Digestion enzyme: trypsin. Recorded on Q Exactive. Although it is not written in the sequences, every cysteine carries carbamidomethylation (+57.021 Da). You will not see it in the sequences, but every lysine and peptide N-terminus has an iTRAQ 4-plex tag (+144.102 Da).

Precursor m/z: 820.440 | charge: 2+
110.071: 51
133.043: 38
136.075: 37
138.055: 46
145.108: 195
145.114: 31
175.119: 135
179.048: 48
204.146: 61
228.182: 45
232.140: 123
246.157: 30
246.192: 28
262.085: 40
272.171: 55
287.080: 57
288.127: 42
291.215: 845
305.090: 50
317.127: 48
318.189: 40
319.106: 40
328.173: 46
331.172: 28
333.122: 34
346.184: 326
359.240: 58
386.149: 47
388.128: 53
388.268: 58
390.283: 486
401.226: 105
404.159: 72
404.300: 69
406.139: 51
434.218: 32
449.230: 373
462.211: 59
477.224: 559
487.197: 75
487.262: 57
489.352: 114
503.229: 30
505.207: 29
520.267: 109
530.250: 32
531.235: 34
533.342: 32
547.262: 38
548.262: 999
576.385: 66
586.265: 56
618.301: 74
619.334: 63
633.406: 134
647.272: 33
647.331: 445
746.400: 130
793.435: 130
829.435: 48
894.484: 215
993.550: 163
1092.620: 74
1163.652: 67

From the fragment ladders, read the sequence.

A neutral mass of 1638.865 Da follows from the precursor at m/z 820.440 with charge 2+.

Start at 19.018 (water plus a proton) and follow the y series from the C-terminus:
y1 291.215: +272.197 = K(+144.10)
y2 390.283: +99.068 = V
y3 489.352: +99.069 = V
y4 576.385: +87.033 = S
y5 633.406: +57.021 = G
y6 793.435: +160.029 = C(+57.02)
y7 894.484: +101.049 = T
y8 993.550: +99.066 = V
y9 1092.620: +99.070 = V
y10 1163.652: +71.032 = A
From the last y ion to the whole peptide (MH+): 476.22 = a gap of unknown composition

For the b series, read from the N-terminus and start from a proton (1.007):
b1 232.140: +231.133 = S with the terminal +144.10
b2 346.184: +114.044 = N
b3 477.224: +131.040 = M
b4 548.262: +71.038 = A
b5 647.331: +99.069 = V
b6 746.400: +99.069 = V

The peptide that matches is SNMAVVTCGSVVK, with a calculated mass of 1638.868 Da.

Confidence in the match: firm
Peaks accounted for:
  291.215 y1
  390.283 y2
  489.352 y3
  576.385 y4
  633.406 y5
  793.435 y6
  894.484 y7
  993.550 y8
  1092.620 y9
  1163.652 y10
  232.140 b1
  346.184 b2
  477.224 b3
  548.262 b4
  647.331 b5
  746.400 b6
  328.173 b2-H2O
  530.250 b4-H2O
  531.235 b4-NH3
  829.435 b7-H2O
  204.146 a1
  318.189 a2
  449.230 a3
  520.267 a4
  619.334 a5
  262.085 internal-TC
  287.080 internal-CGS-H2O
  305.090 internal-CGS
  317.127 internal-NMA
  319.106 internal-TCG
  404.159 internal-CGSV
  406.139 internal-TCGS
  133.043 immonium C(cam)
  145.108 tag ion